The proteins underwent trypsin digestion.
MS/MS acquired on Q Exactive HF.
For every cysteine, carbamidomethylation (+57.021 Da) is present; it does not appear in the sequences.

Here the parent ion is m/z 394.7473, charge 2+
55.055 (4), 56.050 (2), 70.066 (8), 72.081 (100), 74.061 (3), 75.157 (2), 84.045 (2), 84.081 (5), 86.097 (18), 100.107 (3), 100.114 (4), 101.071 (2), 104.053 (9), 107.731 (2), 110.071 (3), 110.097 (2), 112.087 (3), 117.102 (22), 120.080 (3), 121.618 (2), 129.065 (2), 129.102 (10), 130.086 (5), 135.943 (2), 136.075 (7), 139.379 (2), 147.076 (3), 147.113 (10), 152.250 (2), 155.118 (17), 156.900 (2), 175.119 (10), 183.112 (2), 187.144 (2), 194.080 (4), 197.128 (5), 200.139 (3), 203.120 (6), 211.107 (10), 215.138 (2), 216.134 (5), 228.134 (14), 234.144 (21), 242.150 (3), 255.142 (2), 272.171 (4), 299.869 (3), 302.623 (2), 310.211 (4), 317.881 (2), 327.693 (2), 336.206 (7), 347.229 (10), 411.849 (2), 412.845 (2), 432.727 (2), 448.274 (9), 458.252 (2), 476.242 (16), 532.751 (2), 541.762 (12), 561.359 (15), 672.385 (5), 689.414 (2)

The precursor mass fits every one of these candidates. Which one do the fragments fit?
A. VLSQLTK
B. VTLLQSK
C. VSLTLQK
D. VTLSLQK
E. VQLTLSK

Answer: E

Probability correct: 99%
Ion assignments: y1 147.113; y2 234.144; y3 347.229; y4 448.274; y5 561.359; y6 689.414; b2 228.134; y1-H2O 129.102; y1-NH3 130.086; y2-H2O 216.134; y6-NH3 672.385; y6-H2O++ 336.206; b2-NH3 211.107; a2 200.139; int(LT-CO) 187.144; int(LT-H2O) 197.128; int(LT) 215.138; int(QL) 242.150; V immonium 72.081; T immonium 74.061; Q-NH3 immonium 84.045; K-NH3 immonium 84.081; L/I immonium 86.097; Q immonium 101.071